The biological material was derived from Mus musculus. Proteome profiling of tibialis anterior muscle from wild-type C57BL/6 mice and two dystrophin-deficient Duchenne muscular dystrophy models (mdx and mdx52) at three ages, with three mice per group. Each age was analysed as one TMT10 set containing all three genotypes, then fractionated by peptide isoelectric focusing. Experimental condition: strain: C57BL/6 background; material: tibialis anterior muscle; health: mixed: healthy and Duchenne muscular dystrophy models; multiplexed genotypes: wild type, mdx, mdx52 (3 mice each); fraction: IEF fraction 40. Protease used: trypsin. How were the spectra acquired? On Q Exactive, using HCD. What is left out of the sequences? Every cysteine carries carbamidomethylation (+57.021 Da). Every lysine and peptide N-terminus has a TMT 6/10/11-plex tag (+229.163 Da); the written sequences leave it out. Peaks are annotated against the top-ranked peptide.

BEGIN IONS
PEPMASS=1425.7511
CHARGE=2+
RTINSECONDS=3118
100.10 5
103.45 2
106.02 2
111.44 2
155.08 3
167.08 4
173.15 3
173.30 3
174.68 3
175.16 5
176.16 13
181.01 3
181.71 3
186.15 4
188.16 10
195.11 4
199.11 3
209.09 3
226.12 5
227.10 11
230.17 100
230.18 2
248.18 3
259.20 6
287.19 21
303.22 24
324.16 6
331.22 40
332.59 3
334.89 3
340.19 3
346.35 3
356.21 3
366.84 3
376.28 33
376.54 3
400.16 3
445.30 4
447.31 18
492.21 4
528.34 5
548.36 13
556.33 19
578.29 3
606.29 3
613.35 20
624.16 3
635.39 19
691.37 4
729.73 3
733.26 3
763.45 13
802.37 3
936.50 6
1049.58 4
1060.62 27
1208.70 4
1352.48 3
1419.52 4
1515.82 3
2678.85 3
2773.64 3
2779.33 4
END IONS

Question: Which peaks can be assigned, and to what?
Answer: 376.28 is y1, 447.31 is y2, 548.36 is y3, 635.39 is y4, 763.45 is y5, 1060.62 is y8, 331.22 is b1, 556.33 is b3, 613.35 is b4, 936.50 is b7, 1049.58 is b8, 303.22 is a1, 528.34 is a3, 155.08 is internal GP, 195.11 is internal PP, 199.11 is internal PE-CO, 209.09 is internal PE-H2O, 226.12 is internal PQ, 227.10 is internal PE, 324.16 is internal PPE, 340.19 is internal PEI, 492.21 is internal DTQF, 606.29 is internal PQGPPE, 230.17 is intact tag

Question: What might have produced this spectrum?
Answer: {"TPQGPPEIYSDTQFPSLQSTAK": "99%"}

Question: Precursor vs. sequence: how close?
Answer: The mass error is +0.8 ppm, as the calculated m/z is 1425.7499.

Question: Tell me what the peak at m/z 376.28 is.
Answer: The ion observed at m/z 376.28 is y1. It represents the last residue (K), charge 1+.